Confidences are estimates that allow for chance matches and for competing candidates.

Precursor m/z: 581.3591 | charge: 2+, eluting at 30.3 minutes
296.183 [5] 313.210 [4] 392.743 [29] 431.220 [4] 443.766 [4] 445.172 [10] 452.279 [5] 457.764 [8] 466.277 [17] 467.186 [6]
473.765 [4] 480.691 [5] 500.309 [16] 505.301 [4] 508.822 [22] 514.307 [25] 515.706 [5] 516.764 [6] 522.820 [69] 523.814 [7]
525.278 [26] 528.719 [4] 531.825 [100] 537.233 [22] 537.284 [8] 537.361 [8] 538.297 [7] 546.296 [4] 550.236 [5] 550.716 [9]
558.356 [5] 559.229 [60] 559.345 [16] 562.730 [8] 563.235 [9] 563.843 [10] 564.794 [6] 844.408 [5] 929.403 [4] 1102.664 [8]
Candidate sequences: {"RRIKTEFLV": 0.99}
Mods: none
Mass error: +0.6 ppm
Matched intensity: 28%
Peak identities: 296.183 b2-NH3, 313.210 b2, 392.743 b6^2, 457.764 b7-NH3^2, 466.277 b7^2, 514.307 b8-NH3^2, 522.820 b8^2, 537.361 b4-NH3

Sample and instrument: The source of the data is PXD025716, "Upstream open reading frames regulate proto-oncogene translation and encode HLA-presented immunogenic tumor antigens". The sample was taken from Homo sapiens. HLA class I immunoaffinity purification with pan-HLA antibody W6/32 from CD34-enriched progenitor cells; peptides separated on 25 cm PepMap nano-LC column, 90 min gradient, Orbitrap Fusion Lumos, data-dependent top-speed CID, m/z 400–650. Experimental condition: material: CD34-enriched hematopoietic progenitor cells from mobilized blood; clinical group: benign (no hematological malignancy); extract: HLA class I peptides (W6/32 immunoaffinity); method: nano-LC-MS/MS, Orbitrap Fusion Lumos, CID, positive. Enzyme field: none; sample not digested. Peptides were fragmented with CID.